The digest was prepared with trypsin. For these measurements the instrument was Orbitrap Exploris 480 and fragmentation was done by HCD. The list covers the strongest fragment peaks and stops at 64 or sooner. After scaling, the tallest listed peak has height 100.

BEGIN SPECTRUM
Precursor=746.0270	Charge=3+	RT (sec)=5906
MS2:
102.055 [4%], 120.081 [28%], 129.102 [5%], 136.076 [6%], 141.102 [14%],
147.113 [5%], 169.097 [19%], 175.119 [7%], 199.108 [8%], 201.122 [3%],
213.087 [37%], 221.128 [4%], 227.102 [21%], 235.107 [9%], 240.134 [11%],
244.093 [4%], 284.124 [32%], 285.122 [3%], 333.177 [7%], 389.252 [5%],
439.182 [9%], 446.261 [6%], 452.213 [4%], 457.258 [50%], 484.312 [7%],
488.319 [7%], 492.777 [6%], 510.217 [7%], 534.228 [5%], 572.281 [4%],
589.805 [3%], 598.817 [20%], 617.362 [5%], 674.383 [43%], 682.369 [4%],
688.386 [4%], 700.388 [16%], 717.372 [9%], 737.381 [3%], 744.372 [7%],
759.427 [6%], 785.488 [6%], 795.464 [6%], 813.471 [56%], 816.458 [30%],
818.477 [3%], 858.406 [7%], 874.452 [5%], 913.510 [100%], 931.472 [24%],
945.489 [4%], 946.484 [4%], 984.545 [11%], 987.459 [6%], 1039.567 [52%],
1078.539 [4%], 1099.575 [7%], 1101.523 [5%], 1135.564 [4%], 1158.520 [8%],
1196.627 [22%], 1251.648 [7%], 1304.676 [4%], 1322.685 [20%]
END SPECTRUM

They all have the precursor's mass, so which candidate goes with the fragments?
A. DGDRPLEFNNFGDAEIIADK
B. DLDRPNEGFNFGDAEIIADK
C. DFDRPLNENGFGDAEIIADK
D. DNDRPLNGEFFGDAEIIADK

C: DFDRPLNENGFGDAEIIADK. Ion matches (b and y): 9 for A, 9 for B, 14 for C and 10 for D.

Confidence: strong, 90%
Fragment annotation:
* 102.055 = imm. E
* 120.081 = imm. F
* 129.102 = y1-H2O+
* 147.113 = y1+
* 235.107 = a2+
* 333.177 = y3+
* 446.261 = y4+
* 534.228 = b4+
* 688.386 = y6+
* 744.372 = b6+
* 759.427 = y7+
* 858.406 = b7+
* 874.452 = y8+
* 931.472 = y9+
* 987.459 = b8+
* 1078.539 = y10+
* 1135.564 = y11+
* 1158.520 = b10+
Further peaks fit a co-eluting peptide: KLEITDLPEPDAPAAGEVTLR (3+, m/z 745.73): y1+ 175.119, y3+ 389.252, b4+ 484.312, y4+ 488.319, y5+ 617.362, y6+ 674.383, b6+ 700.388, b7+ 813.471, y8+ 816.458, y9+ 913.510, y10+ 984.545, b9+ 1039.567, y11+ 1099.575, y12+ 1196.627, b11+ 1251.648, b12+ 1322.685